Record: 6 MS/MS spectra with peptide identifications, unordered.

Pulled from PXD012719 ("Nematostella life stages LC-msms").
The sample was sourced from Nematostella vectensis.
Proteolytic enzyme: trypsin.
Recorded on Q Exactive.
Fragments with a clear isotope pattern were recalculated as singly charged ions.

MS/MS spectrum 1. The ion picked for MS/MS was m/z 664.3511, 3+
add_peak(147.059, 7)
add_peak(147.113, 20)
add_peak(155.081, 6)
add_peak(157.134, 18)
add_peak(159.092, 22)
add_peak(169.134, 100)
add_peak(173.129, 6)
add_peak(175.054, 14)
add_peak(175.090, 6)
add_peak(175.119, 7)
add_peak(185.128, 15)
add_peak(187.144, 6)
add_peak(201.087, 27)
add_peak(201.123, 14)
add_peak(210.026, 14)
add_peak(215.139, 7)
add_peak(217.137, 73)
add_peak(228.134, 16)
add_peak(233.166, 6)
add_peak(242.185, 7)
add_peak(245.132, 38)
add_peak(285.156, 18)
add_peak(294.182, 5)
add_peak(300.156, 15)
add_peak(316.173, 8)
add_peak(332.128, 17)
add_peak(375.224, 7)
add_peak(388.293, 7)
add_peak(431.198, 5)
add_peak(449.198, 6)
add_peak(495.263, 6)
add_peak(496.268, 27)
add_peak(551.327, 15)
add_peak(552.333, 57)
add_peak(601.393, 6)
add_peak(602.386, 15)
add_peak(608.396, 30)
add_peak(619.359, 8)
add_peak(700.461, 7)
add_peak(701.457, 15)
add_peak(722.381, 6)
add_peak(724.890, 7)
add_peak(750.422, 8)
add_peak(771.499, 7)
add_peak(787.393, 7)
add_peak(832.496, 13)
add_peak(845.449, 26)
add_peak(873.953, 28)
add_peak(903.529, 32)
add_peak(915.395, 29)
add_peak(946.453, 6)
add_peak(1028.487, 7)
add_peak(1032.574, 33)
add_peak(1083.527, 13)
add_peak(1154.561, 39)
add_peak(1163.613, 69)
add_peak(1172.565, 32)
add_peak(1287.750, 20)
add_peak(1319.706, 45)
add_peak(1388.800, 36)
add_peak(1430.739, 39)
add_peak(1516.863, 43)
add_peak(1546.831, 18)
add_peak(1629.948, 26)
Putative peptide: LMAEVQGVMEAMVDVLKK
Probability correct: 0.99
Lower-ranked matches: none found
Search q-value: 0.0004 | Order not shown by the fragments: L1-M2, V5-Q6, G7-V8, D14-V15, L16-K17
Fragment annotation:
add_peak(147.059, 7) [?]
add_peak(147.113, 20) [y1]
add_peak(155.081, 6) [?]
add_peak(157.134, 18) [?]
add_peak(159.092, 22) [?]
add_peak(169.134, 100) [?]
add_peak(173.129, 6) [?]
add_peak(175.054, 14) [?]
add_peak(175.090, 6) [?]
add_peak(175.119, 7) [?]
add_peak(185.128, 15) [?]
add_peak(187.144, 6) [?]
add_peak(201.087, 27) [?]
add_peak(201.123, 14) [?]
add_peak(210.026, 14) [?]
add_peak(215.139, 7) [?]
add_peak(217.137, 73) [a2]
add_peak(228.134, 16) [?]
add_peak(233.166, 6) [?]
add_peak(242.185, 7) [?]
add_peak(245.132, 38) [b2]
add_peak(285.156, 18) [VQG internal]
add_peak(294.182, 5) [?]
add_peak(300.156, 15) [AEV internal]
add_peak(316.173, 8) [b3]
add_peak(332.128, 17) [MAE internal]
add_peak(375.224, 7) [?]
add_peak(388.293, 7) [y3]
add_peak(431.198, 5) [MAEV internal]
add_peak(449.198, 6) [?]
add_peak(495.263, 6) [?]
add_peak(496.268, 27) [?]
add_peak(551.327, 15) [?]
add_peak(552.333, 57) [?]
add_peak(601.393, 6) [?]
add_peak(602.386, 15) [y5]
add_peak(608.396, 30) [?]
add_peak(619.359, 8) [?]
add_peak(700.461, 7) [?]
add_peak(701.457, 15) [y6]
add_peak(722.381, 6) [?]
add_peak(724.890, 7) [?]
add_peak(750.422, 8) [?]
add_peak(771.499, 7) [?]
add_peak(787.393, 7) [?]
add_peak(832.496, 13) [y7]
add_peak(845.449, 26) [?]
add_peak(873.953, 28) [y16(2+)]
add_peak(903.529, 32) [y8]
add_peak(915.395, 29) [?]
add_peak(946.453, 6) [?]
add_peak(1028.487, 7) [?]
add_peak(1032.574, 33) [y9]
add_peak(1083.527, 13) [?]
add_peak(1154.561, 39) [?]
add_peak(1163.613, 69) [y10]
add_peak(1172.565, 32) [?]
add_peak(1287.750, 20) [?]
add_peak(1319.706, 45) [y12]
add_peak(1388.800, 36) [?]
add_peak(1430.739, 39) [y13-17]
add_peak(1516.863, 43) [?]
add_peak(1546.831, 18) [y14]
add_peak(1629.948, 26) [?]

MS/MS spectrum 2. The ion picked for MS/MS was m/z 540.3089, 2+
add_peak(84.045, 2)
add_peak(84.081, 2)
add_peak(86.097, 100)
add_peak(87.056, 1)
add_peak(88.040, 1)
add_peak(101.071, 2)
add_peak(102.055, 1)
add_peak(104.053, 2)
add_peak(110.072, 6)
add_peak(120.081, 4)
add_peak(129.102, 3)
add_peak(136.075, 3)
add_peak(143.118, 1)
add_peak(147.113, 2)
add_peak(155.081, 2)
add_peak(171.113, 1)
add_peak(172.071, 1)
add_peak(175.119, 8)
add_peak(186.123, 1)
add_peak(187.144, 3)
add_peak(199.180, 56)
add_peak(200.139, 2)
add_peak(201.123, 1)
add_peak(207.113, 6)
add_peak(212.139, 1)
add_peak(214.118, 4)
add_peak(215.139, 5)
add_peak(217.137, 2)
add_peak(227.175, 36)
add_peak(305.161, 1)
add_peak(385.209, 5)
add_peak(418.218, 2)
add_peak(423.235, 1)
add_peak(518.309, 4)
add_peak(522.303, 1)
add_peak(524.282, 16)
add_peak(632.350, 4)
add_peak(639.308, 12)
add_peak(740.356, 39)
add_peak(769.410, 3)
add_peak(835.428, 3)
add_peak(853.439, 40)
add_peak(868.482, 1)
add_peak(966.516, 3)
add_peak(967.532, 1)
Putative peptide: LLITDTTFR
Probability correct: 0.99
Lower-ranked matches: none found
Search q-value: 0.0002 | Protein match: Pyruvate carboxylase (NEMVEDRAFT_v1g178585, A7RIZ1) | Species: Nematostella vectensis | Order not shown by the fragments: T7-F8
Fragment annotation:
add_peak(84.045, 2) [?]
add_peak(84.081, 2) [?]
add_peak(86.097, 100) [Imm-L/I]
add_peak(87.056, 1) [?]
add_peak(88.040, 1) [Imm-D]
add_peak(101.071, 2) [?]
add_peak(102.055, 1) [?]
add_peak(104.053, 2) [?]
add_peak(110.072, 6) [?]
add_peak(120.081, 4) [Imm-F]
add_peak(129.102, 3) [?]
add_peak(136.075, 3) [?]
add_peak(143.118, 1) [?]
add_peak(147.113, 2) [?]
add_peak(155.081, 2) [?]
add_peak(171.113, 1) [?]
add_peak(172.071, 1) [?]
add_peak(175.119, 8) [y1]
add_peak(186.123, 1) [?]
add_peak(187.144, 3) [IT-28 internal]
add_peak(199.180, 56) [a2]
add_peak(200.139, 2) [?]
add_peak(201.123, 1) [?]
add_peak(207.113, 6) [?]
add_peak(212.139, 1) [?]
add_peak(214.118, 4) [?]
add_peak(215.139, 5) [IT internal]
add_peak(217.137, 2) [?]
add_peak(227.175, 36) [b2]
add_peak(305.161, 1) [y2-17]
add_peak(385.209, 5) [?]
add_peak(418.218, 2) [y7-18(2+)]
add_peak(423.235, 1) [y3]
add_peak(518.309, 4) [?]
add_peak(522.303, 1) [?]
add_peak(524.282, 16) [y4]
add_peak(632.350, 4) [?]
add_peak(639.308, 12) [y5]
add_peak(740.356, 39) [y6]
add_peak(769.410, 3) [?]
add_peak(835.428, 3) [y7-18]
add_peak(853.439, 40) [y7]
add_peak(868.482, 1) [?]
add_peak(966.516, 3) [y8]
add_peak(967.532, 1) [?]

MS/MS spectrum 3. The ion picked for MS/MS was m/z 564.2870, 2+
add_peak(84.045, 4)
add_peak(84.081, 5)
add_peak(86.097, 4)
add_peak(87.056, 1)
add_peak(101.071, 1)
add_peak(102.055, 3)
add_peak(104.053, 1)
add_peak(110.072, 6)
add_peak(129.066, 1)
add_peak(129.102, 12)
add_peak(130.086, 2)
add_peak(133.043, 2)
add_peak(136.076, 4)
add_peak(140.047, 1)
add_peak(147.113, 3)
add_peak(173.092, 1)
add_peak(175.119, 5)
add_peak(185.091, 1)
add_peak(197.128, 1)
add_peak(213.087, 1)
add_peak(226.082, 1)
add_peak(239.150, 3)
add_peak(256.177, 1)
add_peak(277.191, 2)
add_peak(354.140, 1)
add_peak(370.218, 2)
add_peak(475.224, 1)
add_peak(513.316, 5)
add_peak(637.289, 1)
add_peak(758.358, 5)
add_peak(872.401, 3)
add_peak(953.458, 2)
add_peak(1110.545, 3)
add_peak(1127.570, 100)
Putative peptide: VRNPWGNER
Probability correct: 0.90
Lower-ranked matches: none found
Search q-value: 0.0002 | Protein match: Uncharacterized protein (NEMVEDRAFT_v1g243450, A7S7W7) | Species: Nematostella vectensis | Order not shown by the fragments: V1-R2, P4-W5, G6-E8
Fragment annotation:
add_peak(84.045, 4) [Imm-E-18]
add_peak(84.081, 5) [?]
add_peak(86.097, 4) [?]
add_peak(87.056, 1) [Imm-N]
add_peak(101.071, 1) [?]
add_peak(102.055, 3) [Imm-E]
add_peak(104.053, 1) [?]
add_peak(110.072, 6) [?]
add_peak(129.066, 1) [?]
add_peak(129.102, 12) [?]
add_peak(130.086, 2) [?]
add_peak(133.043, 2) [?]
add_peak(136.076, 4) [?]
add_peak(140.047, 1) [?]
add_peak(147.113, 3) [?]
add_peak(173.092, 1) [?]
add_peak(175.119, 5) [y1]
add_peak(185.091, 1) [?]
add_peak(197.128, 1) [?]
add_peak(213.087, 1) [?]
add_peak(226.082, 1) [?]
add_peak(239.150, 3) [b2-17]
add_peak(256.177, 1) [b2]
add_peak(277.191, 2) [?]
add_peak(354.140, 1) [?]
add_peak(370.218, 2) [b3]
add_peak(475.224, 1) [y4]
add_peak(513.316, 5) [?]
add_peak(637.289, 1) [?]
add_peak(758.358, 5) [y6]
add_peak(872.401, 3) [y7]
add_peak(953.458, 2) [b8]
add_peak(1110.545, 3) [?]
add_peak(1127.570, 100) [p]

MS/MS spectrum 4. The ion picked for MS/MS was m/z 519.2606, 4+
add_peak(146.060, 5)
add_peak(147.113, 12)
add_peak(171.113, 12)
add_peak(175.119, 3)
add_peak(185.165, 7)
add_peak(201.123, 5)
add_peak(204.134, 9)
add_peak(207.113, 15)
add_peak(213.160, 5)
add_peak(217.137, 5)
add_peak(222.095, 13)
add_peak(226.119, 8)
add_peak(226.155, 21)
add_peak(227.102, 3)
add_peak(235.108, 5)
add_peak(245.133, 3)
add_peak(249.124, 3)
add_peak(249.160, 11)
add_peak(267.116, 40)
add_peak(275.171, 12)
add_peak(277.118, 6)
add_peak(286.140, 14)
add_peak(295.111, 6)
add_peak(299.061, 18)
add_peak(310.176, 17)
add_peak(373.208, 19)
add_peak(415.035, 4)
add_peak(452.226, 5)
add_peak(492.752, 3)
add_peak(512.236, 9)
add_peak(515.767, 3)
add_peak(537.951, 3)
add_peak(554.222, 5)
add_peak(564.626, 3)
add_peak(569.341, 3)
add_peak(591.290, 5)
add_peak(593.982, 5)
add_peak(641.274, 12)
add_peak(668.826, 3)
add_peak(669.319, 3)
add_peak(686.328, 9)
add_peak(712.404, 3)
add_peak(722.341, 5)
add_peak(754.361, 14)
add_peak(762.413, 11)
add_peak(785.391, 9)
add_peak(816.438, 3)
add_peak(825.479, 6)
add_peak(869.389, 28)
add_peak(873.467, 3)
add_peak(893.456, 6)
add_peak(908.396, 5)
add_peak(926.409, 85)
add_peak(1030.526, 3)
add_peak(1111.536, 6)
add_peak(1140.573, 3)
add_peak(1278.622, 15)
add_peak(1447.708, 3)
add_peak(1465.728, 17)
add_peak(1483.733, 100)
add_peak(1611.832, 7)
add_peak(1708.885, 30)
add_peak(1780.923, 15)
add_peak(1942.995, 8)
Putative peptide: MYAPKPQIDHMFNKPEK
Probability correct: 0.99
Lower-ranked matches: none found
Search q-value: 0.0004 | Protein match: Dolichyl-diphosphooligosaccharide--protein glycosyltransferase subunit 2 (NEMVEDRAFT_v1g245416, A7SI16) | Species: Nematostella vectensis | Order not shown by the fragments: P6-D9, F12-K14, P15-E16
Fragment annotation:
add_peak(146.060, 5) [?]
add_peak(147.113, 12) [y1]
add_peak(171.113, 12) [?]
add_peak(175.119, 3) [?]
add_peak(185.165, 7) [?]
add_peak(201.123, 5) [?]
add_peak(204.134, 9) [?]
add_peak(207.113, 15) [?]
add_peak(213.160, 5) [?]
add_peak(217.137, 5) [?]
add_peak(222.095, 13) [?]
add_peak(226.119, 8) [?]
add_peak(226.155, 21) [?]
add_peak(227.102, 3) [?]
add_peak(235.108, 5) [?]
add_peak(245.133, 3) [?]
add_peak(249.124, 3) [?]
add_peak(249.160, 11) [?]
add_peak(267.116, 40) [a2]
add_peak(275.171, 12) [?]
add_peak(277.118, 6) [?]
add_peak(286.140, 14) [?]
add_peak(295.111, 6) [b2]
add_peak(299.061, 18) [?]
add_peak(310.176, 17) [?]
add_peak(373.208, 19) [y3]
add_peak(415.035, 4) [?]
add_peak(452.226, 5) [?]
add_peak(492.752, 3) [?]
add_peak(512.236, 9) [?]
add_peak(515.767, 3) [y8(2+)]
add_peak(537.951, 3) [y13(3+)]
add_peak(554.222, 5) [?]
add_peak(564.626, 3) [?]
add_peak(569.341, 3) [?]
add_peak(591.290, 5) [b5]
add_peak(593.982, 5) [y15(3+)]
add_peak(641.274, 12) [?]
add_peak(668.826, 3) [?]
add_peak(669.319, 3) [?]
add_peak(686.328, 9) [?]
add_peak(712.404, 3) [?]
add_peak(722.341, 5) [?]
add_peak(754.361, 14) [?]
add_peak(762.413, 11) [y6]
add_peak(785.391, 9) [?]
add_peak(816.438, 3) [?]
add_peak(825.479, 6) [?]
add_peak(869.389, 28) [?]
add_peak(873.467, 3) [?]
add_peak(893.456, 6) [y7]
add_peak(908.396, 5) [?]
add_peak(926.409, 85) [?]
add_peak(1030.526, 3) [y8]
add_peak(1111.536, 6) [?]
add_peak(1140.573, 3) [?]
add_peak(1278.622, 15) [?]
add_peak(1447.708, 3) [?]
add_peak(1465.728, 17) [y12-18]
add_peak(1483.733, 100) [y12]
add_peak(1611.832, 7) [y13]
add_peak(1708.885, 30) [y14]
add_peak(1780.923, 15) [?]
add_peak(1942.995, 8) [y16]

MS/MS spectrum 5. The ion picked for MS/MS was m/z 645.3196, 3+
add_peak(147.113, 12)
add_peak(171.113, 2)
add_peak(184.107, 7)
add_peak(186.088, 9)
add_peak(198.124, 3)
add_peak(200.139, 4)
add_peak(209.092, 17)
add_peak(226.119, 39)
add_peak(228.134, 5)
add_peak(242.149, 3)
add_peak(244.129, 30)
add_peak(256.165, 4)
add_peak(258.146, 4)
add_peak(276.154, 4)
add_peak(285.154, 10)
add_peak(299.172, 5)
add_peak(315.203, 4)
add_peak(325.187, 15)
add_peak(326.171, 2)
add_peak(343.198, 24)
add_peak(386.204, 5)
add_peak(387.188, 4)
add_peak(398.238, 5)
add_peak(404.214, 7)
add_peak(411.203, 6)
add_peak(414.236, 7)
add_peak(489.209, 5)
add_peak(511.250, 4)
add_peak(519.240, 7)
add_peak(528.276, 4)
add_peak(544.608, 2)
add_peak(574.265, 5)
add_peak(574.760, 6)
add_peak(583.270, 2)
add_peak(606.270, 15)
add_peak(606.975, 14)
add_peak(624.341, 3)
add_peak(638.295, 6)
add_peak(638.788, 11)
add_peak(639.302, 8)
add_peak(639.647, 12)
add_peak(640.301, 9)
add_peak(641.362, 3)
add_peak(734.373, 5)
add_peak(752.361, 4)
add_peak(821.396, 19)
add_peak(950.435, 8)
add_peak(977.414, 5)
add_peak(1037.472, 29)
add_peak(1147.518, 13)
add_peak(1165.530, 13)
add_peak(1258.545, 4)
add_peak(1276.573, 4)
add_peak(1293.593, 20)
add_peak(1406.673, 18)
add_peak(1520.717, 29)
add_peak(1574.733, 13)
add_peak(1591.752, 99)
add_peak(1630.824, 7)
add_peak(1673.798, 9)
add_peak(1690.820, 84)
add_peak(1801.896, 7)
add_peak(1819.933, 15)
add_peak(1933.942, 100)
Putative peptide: DKVANLQQSESKSDQEK
Probability correct: 0.99
Lower-ranked matches: none found
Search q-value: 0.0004 | Protein match: CEP250 coiled coil domain-containing protein (NEMVEDRAFT_v1g165346, A7S1K9) | Species: Nematostella vectensis | Order not shown by the fragments: none
Fragment annotation:
add_peak(147.113, 12) [y1]
add_peak(171.113, 2) [VA internal]
add_peak(184.107, 7) [?]
add_peak(186.088, 9) [AN internal]
add_peak(198.124, 3) [?]
add_peak(200.139, 4) [NL-28 internal]
add_peak(209.092, 17) [?]
add_peak(226.119, 39) [b2-18]
add_peak(228.134, 5) [NL internal]
add_peak(242.149, 3) [LQ internal]
add_peak(244.129, 30) [b2]
add_peak(256.165, 4) [?]
add_peak(258.146, 4) [y2-18]
add_peak(276.154, 4) [y2]
add_peak(285.154, 10) [VAN internal]
add_peak(299.172, 5) [ANL internal]
add_peak(315.203, 4) [a3]
add_peak(325.187, 15) [b3-18]
add_peak(326.171, 2) [b3-17]
add_peak(343.198, 24) [b3]
add_peak(386.204, 5) [y3-18]
add_peak(387.188, 4) [y3-17]
add_peak(398.238, 5) [VANL internal]
add_peak(404.214, 7) [y3]
add_peak(411.203, 6) [y7(2+)]
add_peak(414.236, 7) [b4]
add_peak(489.209, 5) [?]
add_peak(511.250, 4) [b5-17]
add_peak(519.240, 7) [y4]
add_peak(528.276, 4) [b5]
add_peak(544.608, 2) [?]
add_peak(574.265, 5) [y10-18(2+)]
add_peak(574.760, 6) [y10-17(2+)]
add_peak(583.270, 2) [y10(2+)]
add_peak(606.270, 15) [y5]
add_peak(606.975, 14) [y16(3+)]
add_peak(624.341, 3) [b6-17]
add_peak(638.295, 6) [y11-18(2+)]
add_peak(638.788, 11) [y11-17(2+)]
add_peak(639.302, 8) [?]
add_peak(639.647, 12) [p-17(3+)]
add_peak(640.301, 9) [?]
add_peak(641.362, 3) [b6]
add_peak(734.373, 5) [y6]
add_peak(752.361, 4) [?]
add_peak(821.396, 19) [y7]
add_peak(950.435, 8) [y8]
add_peak(977.414, 5) [?]
add_peak(1037.472, 29) [y9]
add_peak(1147.518, 13) [y10-18]
add_peak(1165.530, 13) [y10]
add_peak(1258.545, 4) [?]
add_peak(1276.573, 4) [y11-17]
add_peak(1293.593, 20) [y11]
add_peak(1406.673, 18) [y12]
add_peak(1520.717, 29) [y13]
add_peak(1574.733, 13) [y14-17]
add_peak(1591.752, 99) [y14]
add_peak(1630.824, 7) [?]
add_peak(1673.798, 9) [y15-17]
add_peak(1690.820, 84) [y15]
add_peak(1801.896, 7) [y16-17]
add_peak(1819.933, 15) [?]
add_peak(1933.942, 100) [p]

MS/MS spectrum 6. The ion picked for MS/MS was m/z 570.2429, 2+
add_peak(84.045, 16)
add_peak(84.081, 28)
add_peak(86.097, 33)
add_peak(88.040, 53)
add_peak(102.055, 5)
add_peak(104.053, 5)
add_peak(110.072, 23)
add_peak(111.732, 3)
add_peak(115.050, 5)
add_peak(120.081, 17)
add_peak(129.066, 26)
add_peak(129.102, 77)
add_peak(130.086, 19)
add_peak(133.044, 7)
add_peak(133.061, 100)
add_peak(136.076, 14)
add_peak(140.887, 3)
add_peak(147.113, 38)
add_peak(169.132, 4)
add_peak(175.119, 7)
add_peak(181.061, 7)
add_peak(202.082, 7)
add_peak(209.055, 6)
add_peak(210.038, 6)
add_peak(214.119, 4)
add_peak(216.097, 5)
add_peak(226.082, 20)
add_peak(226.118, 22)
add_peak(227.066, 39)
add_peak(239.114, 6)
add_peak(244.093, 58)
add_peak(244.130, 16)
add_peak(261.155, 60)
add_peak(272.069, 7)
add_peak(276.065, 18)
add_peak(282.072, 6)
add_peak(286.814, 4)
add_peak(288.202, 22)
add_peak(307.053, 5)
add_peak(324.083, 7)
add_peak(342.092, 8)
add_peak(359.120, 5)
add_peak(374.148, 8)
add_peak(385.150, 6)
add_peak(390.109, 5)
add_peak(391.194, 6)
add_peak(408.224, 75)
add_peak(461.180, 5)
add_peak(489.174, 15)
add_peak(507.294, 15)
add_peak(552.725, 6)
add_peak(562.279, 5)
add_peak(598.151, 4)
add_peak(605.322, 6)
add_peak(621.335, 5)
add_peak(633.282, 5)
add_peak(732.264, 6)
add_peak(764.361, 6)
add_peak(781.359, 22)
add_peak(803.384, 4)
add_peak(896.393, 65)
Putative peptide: DQDC(cam)NVFNK
Probability correct: 0.99
Lower-ranked matches: none found
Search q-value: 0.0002 | Protein match: cathepsin X (NEMVEDRAFT_v1g117697, A7SGN5) | Species: Nematostella vectensis | Order not shown by the fragments: D1-Q2
Fragment annotation:
add_peak(84.045, 16) [Imm-Q-17]
add_peak(84.081, 28) [Imm-K-17]
add_peak(86.097, 33) [?]
add_peak(88.040, 53) [a1]
add_peak(102.055, 5) [?]
add_peak(104.053, 5) [?]
add_peak(110.072, 23) [?]
add_peak(111.732, 3) [?]
add_peak(115.050, 5) [?]
add_peak(120.081, 17) [Imm-F]
add_peak(129.066, 26) [?]
add_peak(129.102, 77) [y1-18]
add_peak(130.086, 19) [y1-17]
add_peak(133.044, 7) [Imm-C(cam)]
add_peak(133.061, 100) [?]
add_peak(136.076, 14) [?]
add_peak(140.887, 3) [?]
add_peak(147.113, 38) [y1]
add_peak(169.132, 4) [?]
add_peak(175.119, 7) [?]
add_peak(181.061, 7) [?]
add_peak(202.082, 7) [?]
add_peak(209.055, 6) [?]
add_peak(210.038, 6) [?]
add_peak(214.119, 4) [NV internal]
add_peak(216.097, 5) [a2]
add_peak(226.082, 20) [b2-18]
add_peak(226.118, 22) [?]
add_peak(227.066, 39) [b2-17]
add_peak(239.114, 6) [?]
add_peak(244.093, 58) [b2]
add_peak(244.130, 16) [y2-17]
add_peak(261.155, 60) [y2]
add_peak(272.069, 7) [?]
add_peak(276.065, 18) [DC(cam) internal]
add_peak(282.072, 6) [?]
add_peak(286.814, 4) [?]
add_peak(288.202, 22) [?]
add_peak(307.053, 5) [?]
add_peak(324.083, 7) [?]
add_peak(342.092, 8) [b3-17]
add_peak(359.120, 5) [b3]
add_peak(374.148, 8) [C(cam)NV internal]
add_peak(385.150, 6) [?]
add_peak(390.109, 5) [DC(cam)N internal]
add_peak(391.194, 6) [?]
add_peak(408.224, 75) [y3]
add_peak(461.180, 5) [?]
add_peak(489.174, 15) [DC(cam)NV internal]
add_peak(507.294, 15) [y4]
add_peak(552.725, 6) [?]
add_peak(562.279, 5) [?]
add_peak(598.151, 4) [?]
add_peak(605.322, 6) [?]
add_peak(621.335, 5) [y5]
add_peak(633.282, 5) [?]
add_peak(732.264, 6) [b6]
add_peak(764.361, 6) [?]
add_peak(781.359, 22) [y6]
add_peak(803.384, 4) [?]
add_peak(896.393, 65) [y7]